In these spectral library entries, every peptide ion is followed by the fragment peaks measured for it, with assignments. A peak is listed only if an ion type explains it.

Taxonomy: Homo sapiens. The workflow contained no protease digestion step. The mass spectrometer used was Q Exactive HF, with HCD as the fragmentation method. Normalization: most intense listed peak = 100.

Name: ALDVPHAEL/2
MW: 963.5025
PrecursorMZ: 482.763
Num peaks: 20
70.066 9 imm(P)
72.082 20 imm(V)
86.098 100 imm(L/I)
102.056 4 imm(E)
110.072 4 imm(H)
132.103 10 y1
157.135 92 a2
185.130 27 b2
187.109 7 DV-CO internal
207.126 6 PH-CO internal
215.104 4 DV internal
229.120 5 LD internal
235.121 26 PH internal
300.157 11 b3
435.201 8 PHAE internal
449.218 4 DVPH internal
469.244 9 y4
548.285 5 y5-H2O
566.298 31 y5
780.394 9 y7
Chance of being right: 99%

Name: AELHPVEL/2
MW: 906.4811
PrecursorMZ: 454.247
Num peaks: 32
70.066 11 imm(P)
72.082 42 imm(V)
84.045 7 imm(E-H2O)
86.097 100 imm(L/I)
102.056 30 imm(E)
110.072 39 imm(H)
132.102 90 y1
169.134 11 PV-CO internal
173.092 46 a2
197.129 28 PV internal
201.087 29 b2
201.124 29 VE-CO internal
223.155 5 LH-CO internal
229.119 23 VE internal
235.119 6 HP internal
243.134 41 y2-H2O
251.151 15 LH internal
261.145 5 y2
326.170 9 PVE internal
380.193 10 ELH internal
423.236 21 a4
439.258 6 y4-H2O
447.272 4 LHPV internal
451.231 41 b4
457.266 20 y4
463.231 4 HPVE internal
548.279 6 b5
576.315 10 y5-H2O
619.357 7 a6
647.352 15 b6
748.398 5 a7
776.396 10 b7
Chance of being right: 98%

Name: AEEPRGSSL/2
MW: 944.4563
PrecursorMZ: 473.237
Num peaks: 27
70.066 7 imm(P)
84.045 4 imm(E-H2O)
86.097 26 imm(L/I)
102.055 21 imm(E)
132.102 22 y1
173.092 86 a2
201.087 79 b2
201.124 3 y2-H2O
219.134 11 y2
227.103 2 EP internal
231.098 5 EE-CO internal
241.082 4 EE-H2O internal
254.162 3 PR internal
259.093 3 EE internal
308.675 3 y6²⁺
330.130 4 b3
398.215 2 PRGS internal
485.246 3 PRGSS internal
519.290 2 y5
598.331 5 y6-H2O
599.315 2 y6-NH3
616.342 100 y6
745.385 41 y7
786.373 3 a8
814.372 4 b8
856.418 2 y8-H2O
874.428 3 y8
Chance of being right: 99%

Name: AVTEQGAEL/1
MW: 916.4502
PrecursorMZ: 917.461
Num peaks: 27
84.045 12 imm(E-H2O)
86.097 11 imm(L/I)
101.072 25 imm(Q)
143.118 16 a2
171.113 45 b2
240.098 31 GAE-H2O internal
243.134 17 y2-H2O
257.125 39 QGA internal
258.109 33 GAE internal
272.161 41 b3
341.146 34 TEQ-H2O internal
359.157 100 TEQ internal
373.208 10 a4
383.193 54 b4-H2O
386.168 42 EQGA internal
401.204 35 b4
416.177 21 TEQG internal
499.253 28 y5-H2O
511.252 37 b5-H2O
512.238 15 b5-NH3
517.264 45 y5
529.265 33 b5
568.272 18 b6-H2O
586.285 30 b6
639.311 29 b7-H2O
657.325 16 b7
768.354 11 b8-H2O
Chance of being right: 99%